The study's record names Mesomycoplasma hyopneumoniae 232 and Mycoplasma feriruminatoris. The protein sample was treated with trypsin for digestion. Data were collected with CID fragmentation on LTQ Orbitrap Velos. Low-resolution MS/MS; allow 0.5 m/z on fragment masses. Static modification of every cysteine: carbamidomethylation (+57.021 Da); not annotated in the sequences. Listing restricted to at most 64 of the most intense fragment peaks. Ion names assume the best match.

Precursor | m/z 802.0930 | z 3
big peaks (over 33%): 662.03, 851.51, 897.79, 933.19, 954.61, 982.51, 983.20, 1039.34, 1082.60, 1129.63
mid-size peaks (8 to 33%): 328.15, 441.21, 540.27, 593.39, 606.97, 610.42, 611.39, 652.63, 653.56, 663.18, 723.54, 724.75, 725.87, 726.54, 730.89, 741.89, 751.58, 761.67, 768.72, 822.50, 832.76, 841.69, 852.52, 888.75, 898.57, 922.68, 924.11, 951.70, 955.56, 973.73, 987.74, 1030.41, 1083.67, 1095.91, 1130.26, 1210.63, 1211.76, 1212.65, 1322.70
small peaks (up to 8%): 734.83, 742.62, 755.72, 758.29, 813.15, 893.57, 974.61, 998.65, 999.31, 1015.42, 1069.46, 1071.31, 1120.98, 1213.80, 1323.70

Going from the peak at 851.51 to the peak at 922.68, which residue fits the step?
Gap of 71.17 observed, consistent with residue mass 71.04 for alanine (A).

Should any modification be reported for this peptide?
No, there is none to report.

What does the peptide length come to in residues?
Number of residues: 22.

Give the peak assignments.
328.15: b3
441.21: b4
540.27: b5
593.39: y5-NH3 or b6-H2O
610.42: y5
662.03: y12^2
723.54: y6
725.87: y13^2
726.54: b7
730.89: y20^3
741.89: b14^2
768.72: b15-H2O^2
832.76: b16-H2O^2
841.69: b16^2 or b8
851.51: y7
852.52: y7 M+1
897.79: y16^2
922.68: y8
924.11: y17-H2O^2
933.19: y17^2
954.61: b9
955.56: b9 M+1
973.73: y18-H2O^2
982.51: y18^2
998.65: b19^2
1039.34: y19^2
1071.31: b20-H2O^2
1082.60: b10
1083.67: b10 M+1
1095.91: y20^2
1129.63: b21^2
1322.70: y12
1323.70: y12 M+1

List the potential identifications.
DVIIVADDLKPSDTAQLNSYVK
Probability: 99%
Other candidates: none in contention

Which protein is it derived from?
Phosphoenolpyruvate-protein phosphotransferase (ptsI, Q600I5, Mesomycoplasma hyopneumoniae), residues 158 to 179.

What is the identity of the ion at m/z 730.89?
The peak at m/z 730.89 is assigned to y20^3, which represents the last 20 residues (IIVADDLKPSDTAQLNSYVK), charge 3+.